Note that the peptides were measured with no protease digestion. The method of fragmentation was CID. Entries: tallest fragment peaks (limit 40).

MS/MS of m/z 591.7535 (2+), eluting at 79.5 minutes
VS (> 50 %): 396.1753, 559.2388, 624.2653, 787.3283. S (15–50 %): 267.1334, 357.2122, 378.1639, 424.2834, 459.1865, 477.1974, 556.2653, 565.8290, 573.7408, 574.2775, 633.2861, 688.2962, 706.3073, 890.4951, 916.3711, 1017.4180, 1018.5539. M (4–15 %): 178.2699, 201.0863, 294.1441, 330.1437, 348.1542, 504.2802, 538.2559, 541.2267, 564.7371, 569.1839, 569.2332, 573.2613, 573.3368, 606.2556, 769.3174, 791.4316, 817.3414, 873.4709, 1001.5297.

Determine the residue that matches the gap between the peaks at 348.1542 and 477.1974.
A difference of 129.0432 is observed; it matches glutamate (E), residue mass 129.0426.

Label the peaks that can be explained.
267.1334,y2
396.1753,y3
559.2388,y4
706.3073,y5
348.1542,b3
477.1974,b4
624.2653,b5
787.3283,b6
916.3711,b7
1017.4180,b8
378.1639,y3-18
541.2267,y4-18
688.2962,y5-18
817.3414,y6-18
330.1437,b3-18
459.1865,b4-18
606.2556,b5-18
769.3174,b6-18
201.0863,AE internal

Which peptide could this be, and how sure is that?
EFAEFYETF
Chance of being right: 0.99
Also possible: none found
Probable co-eluting peptide: IYLNSSLVQF/2 at m/z 592.32, with y2 294.1441, b4 504.2802, b7 791.4316, b8 890.4951, b9 1018.5539